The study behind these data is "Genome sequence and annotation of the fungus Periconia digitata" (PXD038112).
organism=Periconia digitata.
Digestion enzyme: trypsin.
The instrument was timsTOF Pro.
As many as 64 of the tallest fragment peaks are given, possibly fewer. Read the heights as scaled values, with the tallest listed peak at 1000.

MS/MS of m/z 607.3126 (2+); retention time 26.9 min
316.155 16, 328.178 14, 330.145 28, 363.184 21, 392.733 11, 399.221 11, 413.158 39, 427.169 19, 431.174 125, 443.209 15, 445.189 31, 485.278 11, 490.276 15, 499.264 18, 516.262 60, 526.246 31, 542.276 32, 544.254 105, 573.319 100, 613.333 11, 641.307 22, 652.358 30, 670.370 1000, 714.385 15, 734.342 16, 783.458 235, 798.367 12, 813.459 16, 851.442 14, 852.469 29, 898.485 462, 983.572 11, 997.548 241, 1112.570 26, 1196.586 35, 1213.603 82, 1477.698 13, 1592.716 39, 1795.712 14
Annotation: y3 363.184, y5 573.319, y6 670.370, y7 783.458, y8 898.485, y9 997.548, y10 1112.570, b4 431.174, b5 544.254, b6 641.307, b8 851.442, y6-H2O 652.358, y9-H2O 2+ 490.276, b4-H2O 413.158, b5-H2O 526.246, a5 516.262, int DVDL 443.209
Proposed sequence: TDVDLPPLSEK (0.99)
Modifications: none
Theoretical neutral mass: 1212.6238 Da
Error: -10.8 ppm
Explained intensity: 84%
Backbone bonds with an ion: 7 of 10
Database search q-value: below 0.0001
Species: Periconia digitata
Order not shown by the fragments: P7-L8, S9-K11